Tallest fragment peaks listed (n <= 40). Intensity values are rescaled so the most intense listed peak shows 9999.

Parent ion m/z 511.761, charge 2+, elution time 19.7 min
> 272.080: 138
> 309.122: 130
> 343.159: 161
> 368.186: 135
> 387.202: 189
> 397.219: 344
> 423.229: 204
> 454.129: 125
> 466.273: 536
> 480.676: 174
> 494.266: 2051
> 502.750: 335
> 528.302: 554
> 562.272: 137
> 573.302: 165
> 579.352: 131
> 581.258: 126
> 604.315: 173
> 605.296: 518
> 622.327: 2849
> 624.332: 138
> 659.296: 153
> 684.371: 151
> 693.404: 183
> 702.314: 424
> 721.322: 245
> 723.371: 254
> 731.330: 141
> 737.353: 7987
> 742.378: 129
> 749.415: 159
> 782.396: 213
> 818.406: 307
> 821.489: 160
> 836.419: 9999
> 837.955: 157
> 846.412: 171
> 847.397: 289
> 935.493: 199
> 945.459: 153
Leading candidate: SVVDQAFTR
Chance of being right: 0.99
PTMs: none
Backbone bonds with an ion: 6 of 8
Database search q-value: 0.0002
Protein: Uncharacterized protein (PDIGIT_LOCUS8735, A0A9W4UGP6)
Protein's organism: Periconia digitata
Order not fixed by the main ion series: F7-R9
Labelled peaks:
> 272.080: 138 ?
> 309.122: 130 ?
> 343.159: 161 int VDQ
> 368.186: 135 ?
> 387.202: 189 ?
> 397.219: 344 ?
> 423.229: 204 y3
> 454.129: 125 ?
> 466.273: 536 ?
> 480.676: 174 ?
> 494.266: 2051 y4
> 502.750: 335 parent-H2O^2
> 528.302: 554 ?
> 562.272: 137 ?
> 573.302: 165 ?
> 579.352: 131 ?
> 581.258: 126 ?
> 604.315: 173 y5-H2O
> 605.296: 518 y5-NH3
> 622.327: 2849 y5
> 624.332: 138 ?
> 659.296: 153 ?
> 684.371: 151 ?
> 693.404: 183 ?
> 702.314: 424 ?
> 721.322: 245 ?
> 723.371: 254 ?
> 731.330: 141 ?
> 737.353: 7987 y6
> 742.378: 129 ?
> 749.415: 159 ?
> 782.396: 213 ?
> 818.406: 307 y7-H2O
> 821.489: 160 ?
> 836.419: 9999 y7
> 837.955: 157 ?
> 846.412: 171 ?
> 847.397: 289 ?
> 935.493: 199 y8
> 945.459: 153 ?

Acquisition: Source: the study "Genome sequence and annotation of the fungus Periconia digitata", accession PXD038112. Source organism: Periconia digitata. Sample details: strain: Y3 (CNCM I-4278); material: mycelium. For digestion, trypsin was used. The measurements were made on timsTOF Pro.